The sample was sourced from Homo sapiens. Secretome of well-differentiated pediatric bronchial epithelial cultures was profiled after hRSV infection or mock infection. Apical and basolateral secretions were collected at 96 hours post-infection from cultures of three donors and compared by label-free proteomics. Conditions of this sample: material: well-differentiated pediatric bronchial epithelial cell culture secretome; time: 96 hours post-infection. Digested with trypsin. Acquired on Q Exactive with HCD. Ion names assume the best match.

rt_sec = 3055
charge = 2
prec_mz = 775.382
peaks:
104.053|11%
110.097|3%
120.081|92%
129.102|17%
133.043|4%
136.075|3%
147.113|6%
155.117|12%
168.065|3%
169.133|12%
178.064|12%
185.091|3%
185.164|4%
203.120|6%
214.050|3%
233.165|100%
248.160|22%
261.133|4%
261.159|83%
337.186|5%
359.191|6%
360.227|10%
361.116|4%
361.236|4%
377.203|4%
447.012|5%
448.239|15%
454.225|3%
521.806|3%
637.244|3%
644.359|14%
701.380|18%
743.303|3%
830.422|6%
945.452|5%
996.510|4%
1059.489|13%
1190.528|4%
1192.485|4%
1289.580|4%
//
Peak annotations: 233.165 a2+; 120.081 imm F; 261.159 b2+; 248.160 y2+; 701.380 y7+; 129.102 y1-H2O+; 448.239 y4+; 644.359 y6+; 1059.489 y10+; 104.053 imm M; 360.227 b3+; 830.422 y8+; 147.113 y1+; 359.191 y3-H2O+; 945.452 y9+; 1190.528 y11+; 361.116 internal-MND; 377.203 y3+
Best candidate: FLVMNDEGPVAETK
Match confidence: secure, 99%
PTMs: none; Monoisotopic mass: 1548.7494 Da; Cleavages seen: 11 of 13; Source protein: Uroplakin-3b-like protein 1 (UPK3BL1, B0FP48); Measured neutral mass: 1548.749 Da; Order not shown by the fragments: F1-L2, P9-V10